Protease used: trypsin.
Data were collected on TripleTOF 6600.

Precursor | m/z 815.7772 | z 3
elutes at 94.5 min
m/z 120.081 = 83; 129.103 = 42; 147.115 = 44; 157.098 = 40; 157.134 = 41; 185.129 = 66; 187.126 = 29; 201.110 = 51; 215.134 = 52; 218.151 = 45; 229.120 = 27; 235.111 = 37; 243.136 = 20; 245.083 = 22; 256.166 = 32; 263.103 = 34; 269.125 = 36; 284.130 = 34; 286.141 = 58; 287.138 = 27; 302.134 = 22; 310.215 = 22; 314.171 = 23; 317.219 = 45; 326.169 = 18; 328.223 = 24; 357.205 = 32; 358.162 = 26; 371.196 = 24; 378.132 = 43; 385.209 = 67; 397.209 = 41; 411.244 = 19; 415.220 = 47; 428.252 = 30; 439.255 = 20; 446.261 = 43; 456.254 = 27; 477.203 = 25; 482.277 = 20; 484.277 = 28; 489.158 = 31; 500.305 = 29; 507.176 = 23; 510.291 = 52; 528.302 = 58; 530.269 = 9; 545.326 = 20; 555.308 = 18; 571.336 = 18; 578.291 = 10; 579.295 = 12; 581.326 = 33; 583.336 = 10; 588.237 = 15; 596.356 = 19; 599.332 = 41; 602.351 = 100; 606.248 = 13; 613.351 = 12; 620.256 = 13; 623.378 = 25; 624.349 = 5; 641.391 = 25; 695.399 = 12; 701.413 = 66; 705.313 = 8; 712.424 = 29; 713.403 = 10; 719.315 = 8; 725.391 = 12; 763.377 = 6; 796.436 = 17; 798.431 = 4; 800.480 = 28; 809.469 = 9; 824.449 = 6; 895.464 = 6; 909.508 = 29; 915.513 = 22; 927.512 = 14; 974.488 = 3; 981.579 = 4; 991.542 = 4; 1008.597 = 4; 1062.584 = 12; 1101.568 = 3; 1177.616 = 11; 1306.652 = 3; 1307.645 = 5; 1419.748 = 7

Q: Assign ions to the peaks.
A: 120.081 is immonium F, 129.103 is y1-H2O, 147.115 is y1, 157.098 is internal-VG, 157.134 is a2, 185.129 is b2, 218.151 is y2, 229.120 is internal-VE, 243.136 is internal-IE, 256.166 is internal-VVG, 263.103 is internal-DF, 269.125 is internal-ANT-H2O, 286.141 is internal-GVE, 287.138 is internal-ANT, 302.134 is internal-AET, 310.215 is internal-TLL-H2O, 314.171 is b3, 317.219 is y3, 328.223 is internal-TLL, 358.162 is internal-IED, 378.132 is internal-DFD, 385.209 is internal-VGVE, 397.209 is b4-H2O, 415.220 is b4, 428.252 is y4-H2O, 446.261 is y4, 500.305 is a5, 507.176 is internal-EDFD, 510.291 is b5-H2O, 528.302 is b5, 545.326 is y5, 602.351 is y6, 623.378 is b6-H2O, 641.391 is b6, 701.413 is y7, 712.424 is b7, 800.480 is y8, 909.508 is b9-H2O, 915.513 is y9, 927.512 is b9, 1062.584 is y10, 1177.616 is y11, 1306.652 is y12, 1419.748 is y13

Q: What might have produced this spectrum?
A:
#1 IAETLLANTVIEDFDVVGVEVAK, 99%

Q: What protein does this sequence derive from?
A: Phosphoribosylformylglycinamidine synthase subunit PurS (purS, Q8NMI3), residues 59 to 81.

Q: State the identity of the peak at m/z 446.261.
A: m/z 446.261 = y4; the last 4 residues (EVAK), charge 1+.

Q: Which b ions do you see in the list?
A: b2, b3, b4, b5, b6, b7 and b9.

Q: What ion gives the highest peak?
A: m/z 602.351 = y6; the last 6 residues (GVEVAK), charge 1+.